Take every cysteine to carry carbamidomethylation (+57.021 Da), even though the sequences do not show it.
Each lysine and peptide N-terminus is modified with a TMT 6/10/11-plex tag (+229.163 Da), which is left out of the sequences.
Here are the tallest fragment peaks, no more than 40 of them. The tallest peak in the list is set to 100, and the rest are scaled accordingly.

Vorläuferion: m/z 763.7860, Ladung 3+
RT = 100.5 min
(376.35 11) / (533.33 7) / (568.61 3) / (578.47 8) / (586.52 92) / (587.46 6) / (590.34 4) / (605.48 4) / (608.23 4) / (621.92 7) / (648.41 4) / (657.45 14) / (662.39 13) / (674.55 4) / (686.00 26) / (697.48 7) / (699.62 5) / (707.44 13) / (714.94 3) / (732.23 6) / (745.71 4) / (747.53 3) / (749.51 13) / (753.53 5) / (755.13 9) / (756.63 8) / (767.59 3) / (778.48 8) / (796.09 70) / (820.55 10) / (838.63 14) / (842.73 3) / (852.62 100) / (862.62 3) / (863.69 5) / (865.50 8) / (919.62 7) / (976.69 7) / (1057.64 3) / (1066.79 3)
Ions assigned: 376.35 -> y1, 586.52 -> y3, 699.62 -> y4, 756.63 -> y5, 919.62 -> y6, 976.69 -> y7, 674.55 -> b2, 842.73 -> b4, 578.47 -> b7²⁺, 621.92 -> b8²⁺, 686.00 -> b10²⁺, 767.59 -> b11²⁺, 796.09 -> b12²⁺, 852.62 -> b13²⁺, 753.53 -> b3-H2O, 648.41 -> b9-H2O²⁺, 657.45 -> b9²⁺ or b2-NH3, 587.46 -> y3 M+1
Likeliest peptide: SKPAPSESAGYGIPLK
Probability correct: 0.99
Modifications: only the fixed ones
Elemental formula: C96[13C]12H176N21[15N]3O29
Monoisotopic mass: 2288.3349 Da
Share of listed intensity explained: 72%
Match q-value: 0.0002
From protein: Receptor expression-enhancing protein 3 (REEP3, Q6NUK4)
Organism: Homo sapiens
Observed mass: 2288.336 Da
Residues the ladder does not order: S1-K2, P3-A4, P5-E7, P14-L15

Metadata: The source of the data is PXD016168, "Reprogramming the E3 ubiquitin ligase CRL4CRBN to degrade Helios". Sample species: Homo sapiens. Conditions of this sample: run type: fraction series; strain: Jurkat; material: cells; health: T-cell acute lymphoblastic leukemia cell line; time: 4 hours; tmt channels: vehicle (DMSO) x3, ALV1 1 µM, ALV2 1 µM; fraction: 20. enzyme=trypsin. MS/MS on Orbitrap Fusion Lumos, fragmentation by CID. Fragment masses are of low resolution, good to about 0.5 m/z.